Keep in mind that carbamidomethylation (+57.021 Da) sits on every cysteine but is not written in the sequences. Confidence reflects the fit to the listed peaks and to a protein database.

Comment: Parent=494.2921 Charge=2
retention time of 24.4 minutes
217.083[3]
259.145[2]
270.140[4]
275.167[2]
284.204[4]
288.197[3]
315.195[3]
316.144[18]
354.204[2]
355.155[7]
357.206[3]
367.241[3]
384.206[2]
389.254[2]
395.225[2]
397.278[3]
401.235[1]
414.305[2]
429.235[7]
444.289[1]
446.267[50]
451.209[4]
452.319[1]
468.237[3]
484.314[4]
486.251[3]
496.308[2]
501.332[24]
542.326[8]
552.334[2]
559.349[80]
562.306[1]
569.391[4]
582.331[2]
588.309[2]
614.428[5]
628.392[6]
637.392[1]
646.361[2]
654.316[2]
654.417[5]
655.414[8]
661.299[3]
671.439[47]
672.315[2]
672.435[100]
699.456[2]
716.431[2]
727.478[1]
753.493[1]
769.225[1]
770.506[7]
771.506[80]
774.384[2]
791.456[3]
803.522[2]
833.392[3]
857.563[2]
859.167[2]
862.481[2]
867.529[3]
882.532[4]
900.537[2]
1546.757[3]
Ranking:
  SEVLIGTIR (99%)
PTMs: none
Formula: C43H78N12O14
Calculated monoisotopic mass: 986.5760 Da
Precursor error: -6.5 ppm
Explained intensity: 66%
Backbone bonds with an ion: 7 of 8
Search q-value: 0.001
Species: Periconia digitata
Neutral mass: 986.570 Da
Matched peaks: b2 217.083, y2 288.197, b3 316.144, y3 389.254, a4 401.235, b4 429.235, y4 446.267, b5 542.326, y5 559.349, y6-H2O 654.417, y6-NH3 655.414, y6 672.435, y7-H2O 753.493, y7 771.506, y8-H2O 882.532, y8 900.537

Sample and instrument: The biological source of the sample is Periconia digitata. Recorded for this sample: strain: Y3 (CNCM I-4278); material: mycelium. The digesting enzyme was trypsin. Instrument of acquisition: timsTOF Pro.